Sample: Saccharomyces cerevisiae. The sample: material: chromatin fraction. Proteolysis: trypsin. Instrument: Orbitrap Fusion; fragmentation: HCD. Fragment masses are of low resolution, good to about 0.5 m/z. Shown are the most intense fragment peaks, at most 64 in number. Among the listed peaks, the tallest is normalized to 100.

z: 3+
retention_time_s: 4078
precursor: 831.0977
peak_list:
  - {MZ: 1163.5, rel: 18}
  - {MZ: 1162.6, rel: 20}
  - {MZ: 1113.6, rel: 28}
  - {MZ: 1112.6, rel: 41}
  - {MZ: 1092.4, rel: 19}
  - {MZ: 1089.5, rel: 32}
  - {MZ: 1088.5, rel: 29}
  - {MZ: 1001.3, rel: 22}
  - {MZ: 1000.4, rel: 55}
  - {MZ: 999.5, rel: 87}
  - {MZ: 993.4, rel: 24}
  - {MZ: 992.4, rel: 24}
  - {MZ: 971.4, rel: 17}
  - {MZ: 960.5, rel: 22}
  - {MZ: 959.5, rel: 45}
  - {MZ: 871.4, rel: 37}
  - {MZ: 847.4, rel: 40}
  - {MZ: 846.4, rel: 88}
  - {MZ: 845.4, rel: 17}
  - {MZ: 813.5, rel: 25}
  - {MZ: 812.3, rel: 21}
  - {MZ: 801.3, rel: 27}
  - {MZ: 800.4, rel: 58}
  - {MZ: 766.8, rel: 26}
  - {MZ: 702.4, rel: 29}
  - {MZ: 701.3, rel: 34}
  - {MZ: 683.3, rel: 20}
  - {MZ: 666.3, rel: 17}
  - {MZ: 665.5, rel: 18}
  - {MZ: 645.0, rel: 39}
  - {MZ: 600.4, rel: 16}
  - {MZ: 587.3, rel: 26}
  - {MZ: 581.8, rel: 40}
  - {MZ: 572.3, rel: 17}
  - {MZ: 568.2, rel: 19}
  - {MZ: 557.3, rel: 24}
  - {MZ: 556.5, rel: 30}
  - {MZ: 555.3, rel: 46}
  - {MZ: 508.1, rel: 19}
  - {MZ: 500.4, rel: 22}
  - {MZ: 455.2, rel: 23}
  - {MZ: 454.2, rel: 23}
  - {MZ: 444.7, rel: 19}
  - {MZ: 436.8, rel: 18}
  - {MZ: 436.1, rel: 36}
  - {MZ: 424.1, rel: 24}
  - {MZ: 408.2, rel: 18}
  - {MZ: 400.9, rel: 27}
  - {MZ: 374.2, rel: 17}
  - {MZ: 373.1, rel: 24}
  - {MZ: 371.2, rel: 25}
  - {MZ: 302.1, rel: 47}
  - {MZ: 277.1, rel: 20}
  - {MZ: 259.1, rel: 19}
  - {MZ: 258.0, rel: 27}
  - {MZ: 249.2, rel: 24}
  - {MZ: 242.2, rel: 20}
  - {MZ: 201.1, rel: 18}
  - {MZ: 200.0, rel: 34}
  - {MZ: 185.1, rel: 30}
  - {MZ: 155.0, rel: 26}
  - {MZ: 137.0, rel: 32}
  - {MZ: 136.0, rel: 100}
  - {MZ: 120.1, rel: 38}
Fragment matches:
mz,ion
155.0,y1 +K[+8.0142]
454.2,y4 +DAI
555.3,y5 +T
683.3,y6 +Q
846.4,y7 +Y
959.5,y8 +I
1088.5,y9 +E
665.5,y11^2 +LQ
572.3,b4
701.3,b5 +E
800.4,b6 +V
400.9,b6^2
871.4,b7 +A
436.1,b7^2
999.5,b8 +Q
500.4,b8^2
1162.6,b9 +Y
581.8,b9^2
766.8,b12^2 +LQE
1112.6,b18^2
971.4,a8
136.0,Imm-Y
801.3,b6 iso1
847.4,y7 iso1
1000.4,b8 iso1
1163.5,b9 iso1
Best match: R[+10.0083]EYLEVAQYLQEIYQTDAIK[+8.0142]
Confidence: almost certain, 99%
Monoisotopic mass: 2490.2761 Da; Error: -1.9 ppm; Source protein: 26S proteasome regulatory subunit RPN5 (RPN5, Q12250); Residues: 232-251; Organism: Saccharomyces cerevisiae